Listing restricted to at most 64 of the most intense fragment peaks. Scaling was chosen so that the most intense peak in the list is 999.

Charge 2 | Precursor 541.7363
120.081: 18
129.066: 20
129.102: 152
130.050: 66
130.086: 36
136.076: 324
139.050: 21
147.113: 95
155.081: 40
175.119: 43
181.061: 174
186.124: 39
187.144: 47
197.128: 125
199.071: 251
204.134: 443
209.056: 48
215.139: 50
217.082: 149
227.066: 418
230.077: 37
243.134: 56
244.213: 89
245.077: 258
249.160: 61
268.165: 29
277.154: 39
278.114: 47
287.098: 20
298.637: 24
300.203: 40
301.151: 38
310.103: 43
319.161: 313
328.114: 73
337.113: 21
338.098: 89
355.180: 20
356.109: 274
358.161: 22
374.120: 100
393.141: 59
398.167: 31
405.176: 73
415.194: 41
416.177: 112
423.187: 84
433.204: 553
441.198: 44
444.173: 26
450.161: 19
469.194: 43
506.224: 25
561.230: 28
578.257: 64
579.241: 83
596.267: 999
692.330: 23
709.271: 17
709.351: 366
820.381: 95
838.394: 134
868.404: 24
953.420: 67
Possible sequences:
1. EDELYNDGK (prob. 0.99)
Modified residues: none
Error: +1.5 ppm
Share of listed intensity explained: 78%
Bond coverage: 8 of 8
Measured neutral mass: 1081.458 Da
Stretches of unproven order: none
Marked peaks: 596.27 -> y5, 433.20 -> y4, 204.13 -> y2, 227.07 -> b2-H2O, 709.35 -> y6, 136.08 -> imm(Y), 319.16 -> y3, 356.11 -> b3-H2O, 245.08 -> b2, 129.10 -> y1-H2O, 217.08 -> a2, 838.39 -> y7, 416.18 -> y4-NH3, 374.12 -> b3, 147.11 -> y1, 820.38 -> y7-H2O, 579.24 -> y5-NH3, 953.42 -> y8, 578.26 -> y5-H2O, 249.16 -> internal LY-CO, 393.14 -> internal YND, 243.13 -> internal EL, 215.14 -> internal EL-CO, 278.11 -> internal YN, 469.19 -> b4-H2O, 415.19 -> y4-H2O, 186.12 -> y2-H2O, 277.15 -> internal LY, 301.15 -> y3-H2O, 230.08 -> internal ND, 130.09 -> y1-NH3, 506.22 -> internal LYND, 298.64 -> y5 2+, 692.33 -> y6-NH3, 358.16 -> internal DEL, 355.18 -> y6 2+, 287.10 -> internal NDG, 450.16 -> internal YNDG

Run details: The sample analysed here came from Entamoeba histolytica HM-1:IMSS. Recorded for this sample: strain: HM-1:IMSS; material: trophozoites; genotype: empty vector (pEhEx-HA mock); treatment: DSP crosslinking; medium: BIS medium; extract: anti-HA co-immunoprecipitation eluate. Proteins were cut into peptides with trypsin. The mass spectrometer used for acquisition was Orbitrap Fusion Lumos.